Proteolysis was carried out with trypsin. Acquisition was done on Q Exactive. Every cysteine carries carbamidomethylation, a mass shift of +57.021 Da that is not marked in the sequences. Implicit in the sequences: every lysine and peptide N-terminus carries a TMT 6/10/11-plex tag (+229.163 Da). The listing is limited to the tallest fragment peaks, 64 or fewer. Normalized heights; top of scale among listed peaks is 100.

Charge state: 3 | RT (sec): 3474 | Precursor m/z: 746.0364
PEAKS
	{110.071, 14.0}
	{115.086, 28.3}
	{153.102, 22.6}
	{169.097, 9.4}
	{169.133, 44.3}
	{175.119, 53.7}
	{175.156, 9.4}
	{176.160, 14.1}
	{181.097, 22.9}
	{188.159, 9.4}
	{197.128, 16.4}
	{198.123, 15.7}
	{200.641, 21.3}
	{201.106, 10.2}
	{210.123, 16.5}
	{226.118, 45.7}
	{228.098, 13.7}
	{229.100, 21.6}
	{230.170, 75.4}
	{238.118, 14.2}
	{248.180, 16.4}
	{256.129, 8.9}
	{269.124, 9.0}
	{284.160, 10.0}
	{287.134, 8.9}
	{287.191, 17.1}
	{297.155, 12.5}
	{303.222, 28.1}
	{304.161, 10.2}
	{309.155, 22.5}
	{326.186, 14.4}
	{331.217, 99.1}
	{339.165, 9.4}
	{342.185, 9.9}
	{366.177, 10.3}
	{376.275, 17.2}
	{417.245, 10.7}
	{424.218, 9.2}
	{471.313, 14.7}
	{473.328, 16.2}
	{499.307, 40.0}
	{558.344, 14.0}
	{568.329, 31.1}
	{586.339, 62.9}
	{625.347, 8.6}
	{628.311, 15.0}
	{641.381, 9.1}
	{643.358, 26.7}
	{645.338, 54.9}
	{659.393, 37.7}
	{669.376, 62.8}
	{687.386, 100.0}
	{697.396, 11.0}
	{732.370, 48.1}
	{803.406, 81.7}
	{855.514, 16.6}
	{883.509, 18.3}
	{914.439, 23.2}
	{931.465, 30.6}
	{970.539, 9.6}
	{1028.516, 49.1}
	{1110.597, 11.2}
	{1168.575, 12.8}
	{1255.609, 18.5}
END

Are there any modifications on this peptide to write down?
Yes. On the peptide: phosphorylation on T10.

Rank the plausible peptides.
- TPASTPVSGT(ph)PQASPMIER	98%

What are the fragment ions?
| m/z | ion |
|---|---|
| 169.10 | internal PA |
| 169.13 | internal PV-CO |
| 175.12 | y(1) |
| 197.13 | internal PV |
| 198.12 | internal PQ-CO |
| 201.11 | internal PM-CO |
| 226.12 | internal PQ |
| 229.10 | internal PM |
| 230.17 | tag ion |
| 238.12 | internal PAS-H2O |
| 256.13 | internal PAS |
| 284.16 | internal PVS |
| 287.13 | y(2)-NH3 |
| 297.16 | internal PQA |
| 303.22 | a(1) |
| 304.16 | y(2) |
| 331.22 | b(1) |
| 342.19 | internal PMI |
| 417.25 | y(3) |
| 471.31 | a(3) |
| 499.31 | b(3) |
| 558.34 | a(4) |
| 568.33 | b(4)-H2O |
| 586.34 | b(4) |
| 628.31 | y(5)-NH3 |
| 645.34 | y(5) |
| 659.39 | a(5) |
| 669.38 | b(5)-H2O |
| 687.39 | b(5) |
| 732.37 | y(6) |
| 803.41 | y(7) |
| 855.51 | a(7) |
| 883.51 | b(7) |
| 914.44 | y(8)-NH3 |
| 931.47 | y(8) |
| 970.54 | b(8) |
| 1028.52 | y(9) |
| 1110.60 | b(10)-H3PO4 |
| 1168.58 | y(11)-H3PO4 |
| 1255.61 | y(12)-H3PO4 |

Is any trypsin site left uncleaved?
Count: 0.

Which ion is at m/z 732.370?
The peak at m/z 732.370 is assigned to y(6), which represents the last 6 residues (SPMIER), charge 1+.